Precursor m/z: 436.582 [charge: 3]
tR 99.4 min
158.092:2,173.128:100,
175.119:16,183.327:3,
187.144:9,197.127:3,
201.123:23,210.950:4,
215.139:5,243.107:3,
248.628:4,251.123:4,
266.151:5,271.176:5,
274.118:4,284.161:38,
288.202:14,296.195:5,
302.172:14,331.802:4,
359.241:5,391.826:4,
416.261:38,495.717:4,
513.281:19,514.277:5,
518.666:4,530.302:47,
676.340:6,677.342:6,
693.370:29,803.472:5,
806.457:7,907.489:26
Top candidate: SITVTLYNGAIR
Confidence: 0.99
Competing matches: -
Modified residues: none | Formula: C58H98N16O18 | Monoisotopic mass: 1306.7245 Da | Share of listed intensity explained: 87% | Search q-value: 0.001 | Observed mass: 1306.724 Da | Residues the ladder does not order: S1-I2
Peak identities: 175.12: y1; 288.20: y2; 359.24: y3; 416.26: y4; 530.30: y5; 693.37: y6; 806.46: y7; 907.49: y8; 201.12: b2; 302.17: b3; 158.09: y1-NH3; 271.18: y2-NH3; 513.28: y5-NH3; 676.34: y6-NH3; 284.16: b3-H2O; 173.13: a2; 187.14: internal-IT-CO; 197.13: internal-IT-H2O; 215.14: internal-IT; 243.11: internal-NGA

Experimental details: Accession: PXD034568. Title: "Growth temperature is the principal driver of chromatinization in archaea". Recorded for this sample: organism: Methanomassiliicoccus luminyensis; strain: DSM 25720; material: cells; extract: whole cell extract; time: 10 days growth. Protein digestion was performed with trypsin. The spectra come from Q Exactive, and fragmentation was by HCD.